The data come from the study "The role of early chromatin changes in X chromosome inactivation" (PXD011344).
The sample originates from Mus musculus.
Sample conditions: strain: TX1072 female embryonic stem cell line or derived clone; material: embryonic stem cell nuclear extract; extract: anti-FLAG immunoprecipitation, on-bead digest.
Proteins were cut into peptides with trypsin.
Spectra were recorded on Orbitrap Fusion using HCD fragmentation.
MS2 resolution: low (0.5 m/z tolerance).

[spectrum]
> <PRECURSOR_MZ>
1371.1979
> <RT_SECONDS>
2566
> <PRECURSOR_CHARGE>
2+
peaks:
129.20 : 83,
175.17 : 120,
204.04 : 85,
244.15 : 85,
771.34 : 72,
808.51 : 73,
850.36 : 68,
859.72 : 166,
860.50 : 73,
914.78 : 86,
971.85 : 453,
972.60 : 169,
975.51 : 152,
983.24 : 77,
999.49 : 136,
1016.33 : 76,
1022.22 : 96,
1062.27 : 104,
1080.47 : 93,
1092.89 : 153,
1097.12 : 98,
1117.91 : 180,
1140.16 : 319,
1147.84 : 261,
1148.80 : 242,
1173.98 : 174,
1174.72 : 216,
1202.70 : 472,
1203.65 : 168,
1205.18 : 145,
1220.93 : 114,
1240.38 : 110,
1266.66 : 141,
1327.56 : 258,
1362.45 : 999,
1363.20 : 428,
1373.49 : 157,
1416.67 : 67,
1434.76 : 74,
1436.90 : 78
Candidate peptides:
1. KHEGFERDLAALGDKVNSLGETAQR - weak
Measured neutral mass: 2740.381 Da
Fragment ions:
- y1, 175.17
- y9, 975.51
- b8, 999.49
- y11, 1202.70
- y11 13C, 1203.65
- precursor-H2O 2+, 1362.45